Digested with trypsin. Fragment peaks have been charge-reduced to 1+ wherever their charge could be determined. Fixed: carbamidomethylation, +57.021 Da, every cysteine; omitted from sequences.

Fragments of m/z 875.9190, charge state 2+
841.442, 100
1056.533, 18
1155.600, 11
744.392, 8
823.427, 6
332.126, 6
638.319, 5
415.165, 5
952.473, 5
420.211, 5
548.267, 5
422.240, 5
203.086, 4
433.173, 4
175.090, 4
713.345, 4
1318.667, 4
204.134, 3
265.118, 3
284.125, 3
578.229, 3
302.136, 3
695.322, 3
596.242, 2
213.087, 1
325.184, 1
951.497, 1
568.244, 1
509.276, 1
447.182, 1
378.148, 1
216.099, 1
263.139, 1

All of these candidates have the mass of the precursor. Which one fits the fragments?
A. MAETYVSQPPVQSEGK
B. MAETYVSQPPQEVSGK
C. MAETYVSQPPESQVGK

Final answer: A, MAETYVSQPPVQSEGK. The matched b and y ions number 12 for A, 10 for B and 10 for C.

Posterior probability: 0.99
What each peak is: [(204.134, "y2+"), (420.211, "y4+"), (548.267, "y5+"), (744.392, "y7+"), (841.442, "y8+"), (1056.533, "y10+"), (1155.600, "y11+"), (1318.667, "y12+"), (203.086, "b2+"), (332.126, "b3+"), (433.173, "b4+"), (596.242, "b5+"), (823.427, "y8-H2O+"), (951.497, "y9-H2O+"), (952.473, "y9-NH3+"), (415.165, "b4-H2O+"), (578.229, "b5-H2O+"), (175.090, "a2+"), (568.244, "a5+"), (216.099, "SQ internal"), (263.139, "YV internal"), (265.118, "TY internal"), (284.125, "AET-H2O internal"), (302.136, "AET internal"), (422.240, "QPPV internal"), (509.276, "PPVQS internal"), (638.319, "PPVQSE internal")]